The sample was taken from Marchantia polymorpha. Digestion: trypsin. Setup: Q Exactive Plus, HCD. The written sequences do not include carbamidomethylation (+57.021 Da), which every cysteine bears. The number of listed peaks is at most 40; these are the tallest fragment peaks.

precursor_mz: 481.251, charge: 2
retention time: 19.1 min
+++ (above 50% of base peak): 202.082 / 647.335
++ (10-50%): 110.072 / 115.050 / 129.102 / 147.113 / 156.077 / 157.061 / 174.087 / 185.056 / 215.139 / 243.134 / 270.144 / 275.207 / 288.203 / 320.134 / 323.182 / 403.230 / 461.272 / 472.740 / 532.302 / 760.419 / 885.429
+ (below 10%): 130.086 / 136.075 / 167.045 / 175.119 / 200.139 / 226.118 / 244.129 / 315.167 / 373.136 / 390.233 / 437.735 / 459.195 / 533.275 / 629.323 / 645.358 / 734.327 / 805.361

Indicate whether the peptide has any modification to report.
No, none.

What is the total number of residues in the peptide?
The peptide has 9 residues.

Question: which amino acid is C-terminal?
K (lysine).

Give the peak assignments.
147.11 y1 +K, 275.21 y2 +K, 390.23 y3 +D, 461.27 y4 +A, 647.34 y6 +DA, 760.42 y7 +L, 437.74 y8²⁺ +N, 202.08 b2 +SN, 315.17 b3 +L, 129.10 y1-H2O, 130.09 y1-NH3, 629.32 y6-H2O, 185.06 b2-NH3, 174.09 a2, 472.74 p-NH3²⁺, 244.13 int DK, 373.14 int DAAD

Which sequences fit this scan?
SNLDAADKK - confident, 99%

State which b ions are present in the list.
b2 and b3.